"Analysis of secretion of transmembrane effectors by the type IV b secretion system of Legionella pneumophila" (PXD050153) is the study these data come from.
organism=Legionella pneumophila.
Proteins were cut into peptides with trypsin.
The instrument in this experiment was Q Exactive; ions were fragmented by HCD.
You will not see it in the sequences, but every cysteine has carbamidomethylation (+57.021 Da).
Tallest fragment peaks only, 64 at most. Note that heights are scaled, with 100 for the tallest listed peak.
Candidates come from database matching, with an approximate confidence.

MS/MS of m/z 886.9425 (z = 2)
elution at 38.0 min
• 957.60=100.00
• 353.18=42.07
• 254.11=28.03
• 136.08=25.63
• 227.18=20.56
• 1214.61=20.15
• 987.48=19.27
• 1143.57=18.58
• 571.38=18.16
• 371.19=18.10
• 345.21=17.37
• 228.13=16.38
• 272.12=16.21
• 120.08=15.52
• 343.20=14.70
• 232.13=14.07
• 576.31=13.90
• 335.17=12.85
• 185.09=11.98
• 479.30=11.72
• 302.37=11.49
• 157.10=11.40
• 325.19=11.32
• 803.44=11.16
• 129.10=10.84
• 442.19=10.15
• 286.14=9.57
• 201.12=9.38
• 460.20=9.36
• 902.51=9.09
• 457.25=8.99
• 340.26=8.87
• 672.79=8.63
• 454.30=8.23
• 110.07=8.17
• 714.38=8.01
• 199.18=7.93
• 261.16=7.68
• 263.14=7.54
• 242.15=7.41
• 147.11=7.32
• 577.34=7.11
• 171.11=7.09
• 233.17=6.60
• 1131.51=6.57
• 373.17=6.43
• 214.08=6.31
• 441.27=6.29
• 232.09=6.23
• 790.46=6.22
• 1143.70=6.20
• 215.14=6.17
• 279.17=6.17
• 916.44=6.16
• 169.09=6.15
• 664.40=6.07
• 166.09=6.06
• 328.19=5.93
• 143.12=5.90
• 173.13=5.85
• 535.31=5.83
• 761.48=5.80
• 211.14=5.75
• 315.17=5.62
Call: SSGLDVAGVASDTGVYFK 0.99
Modified residues: none | Chemical formula: C78H121N19O28 | Calculated mass: 1771.8628 Da | Precursor mass error: +4.3 ppm | Share of listed intensity explained: 27% | Bonds covered: 9 of 17 | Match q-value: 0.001 | Precursor neutral mass: 1771.870 Da | Residues whose order the peaks leave open: S1-G3, L4-D5, G8-V9, S11-D12, T13-V15, Y16-F17
Annotation: 136.08 imm Y, 1214.61 y12, 987.48 y9, 1143.57 y11, 228.13 int(VAG), 120.08 imm F, 129.10 y1-H2O, 442.19 b5-H2O, 286.14 int(GLD), 460.20 b5, 457.25 y3, 714.38 y6, 147.11 y1, 373.17 int(SGLD), 214.08 b3-H2O, 232.09 b3, 916.44 y8, 328.19 int(LDV), 315.17 int(GVAS)